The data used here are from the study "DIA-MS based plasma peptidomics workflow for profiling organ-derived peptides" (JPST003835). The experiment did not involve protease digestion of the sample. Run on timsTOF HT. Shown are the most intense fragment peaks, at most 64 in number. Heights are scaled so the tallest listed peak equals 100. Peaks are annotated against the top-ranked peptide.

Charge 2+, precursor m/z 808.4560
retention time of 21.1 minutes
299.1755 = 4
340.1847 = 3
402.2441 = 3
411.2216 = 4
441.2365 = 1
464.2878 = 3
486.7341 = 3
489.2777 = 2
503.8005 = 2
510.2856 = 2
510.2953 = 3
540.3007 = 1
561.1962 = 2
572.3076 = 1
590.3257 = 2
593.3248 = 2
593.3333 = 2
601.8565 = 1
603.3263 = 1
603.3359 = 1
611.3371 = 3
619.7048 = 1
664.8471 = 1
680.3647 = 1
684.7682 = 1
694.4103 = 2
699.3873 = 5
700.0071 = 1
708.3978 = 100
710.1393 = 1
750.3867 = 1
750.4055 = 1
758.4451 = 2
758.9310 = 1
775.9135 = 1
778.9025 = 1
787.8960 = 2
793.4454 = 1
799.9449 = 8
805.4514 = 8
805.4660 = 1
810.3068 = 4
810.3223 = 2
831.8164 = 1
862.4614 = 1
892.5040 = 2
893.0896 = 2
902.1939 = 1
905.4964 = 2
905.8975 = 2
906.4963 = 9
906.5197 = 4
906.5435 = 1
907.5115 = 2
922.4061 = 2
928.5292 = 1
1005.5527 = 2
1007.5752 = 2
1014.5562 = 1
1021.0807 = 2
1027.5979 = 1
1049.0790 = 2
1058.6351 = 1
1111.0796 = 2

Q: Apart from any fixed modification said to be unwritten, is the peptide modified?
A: No.

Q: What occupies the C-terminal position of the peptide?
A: R, arginine.

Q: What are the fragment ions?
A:
| m/z | ion |
|---|---|
| 402.2441 | y_3 |
| 489.2777 | y_4 |
| 590.3257 | y_5 |
| 805.4514 | y_7 |
| 906.4963 | y_8 |
| 1005.5527 | y_9 |
| 603.3263 | y_11^2 |
| 708.3978 | y_13^2 |
| 540.3007 | b_5 |
| 611.3371 | b_6 |
| 664.8471 | b_13^2 |
| 572.3076 | y_5-H2O |
| 699.3873 | y_13-H2O^2 |
| 593.3333 | b_6-H2O |
| 793.4454 | b_8-H2O |
| 799.9449 | p-NH3^2 |
| 340.1847 | internal PIE |
| 411.2216 | internal PIEA |

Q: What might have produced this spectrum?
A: TVPIEAVTSKTSNIR
Probability correct: 0.99
Competing matches: none close

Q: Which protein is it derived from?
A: Src substrate cortactin (Cttn, Q60598), residues 337 to 351.

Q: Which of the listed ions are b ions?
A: b5, b6 and b13.

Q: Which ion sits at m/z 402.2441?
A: Peak m/z 402.2441 -> y_3: the last 3 residues (NIR), charge 1+.

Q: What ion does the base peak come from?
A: m/z 708.3978 is due to y_13^2, that is, the last 13 residues (PIEAVTSKTSNIR), charge 2+.